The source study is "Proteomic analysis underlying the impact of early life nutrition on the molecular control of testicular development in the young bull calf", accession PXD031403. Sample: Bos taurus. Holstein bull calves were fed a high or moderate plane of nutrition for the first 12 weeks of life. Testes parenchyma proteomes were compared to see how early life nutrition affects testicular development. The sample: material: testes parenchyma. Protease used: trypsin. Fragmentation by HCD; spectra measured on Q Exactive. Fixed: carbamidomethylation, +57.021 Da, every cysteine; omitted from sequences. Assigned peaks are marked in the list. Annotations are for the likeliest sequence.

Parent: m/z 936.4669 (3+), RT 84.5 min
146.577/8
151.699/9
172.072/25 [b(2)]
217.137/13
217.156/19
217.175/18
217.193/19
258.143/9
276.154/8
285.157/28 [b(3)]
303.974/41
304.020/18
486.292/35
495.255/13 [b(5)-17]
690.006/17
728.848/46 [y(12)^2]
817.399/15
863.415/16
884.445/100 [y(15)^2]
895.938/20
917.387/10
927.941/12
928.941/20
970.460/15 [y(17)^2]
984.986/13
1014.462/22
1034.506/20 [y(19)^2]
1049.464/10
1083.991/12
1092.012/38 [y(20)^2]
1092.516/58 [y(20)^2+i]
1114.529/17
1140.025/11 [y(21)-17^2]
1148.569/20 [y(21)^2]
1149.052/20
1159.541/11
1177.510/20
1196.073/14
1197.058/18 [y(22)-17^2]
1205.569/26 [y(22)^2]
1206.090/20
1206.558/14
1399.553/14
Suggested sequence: GNILNLN[+0.9840]GAGDPLTPGYPANEYAYRR
P(correct): 90%
Competing matches: n/a
Modifications: deamidation on N7 | Formula: C124H187N35O40 | Theoretical neutral mass: 2806.3675 Da | Mass error: +4.1 ppm | Intensity explained: 46% | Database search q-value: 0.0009 | Measured neutral mass: 2806.379 Da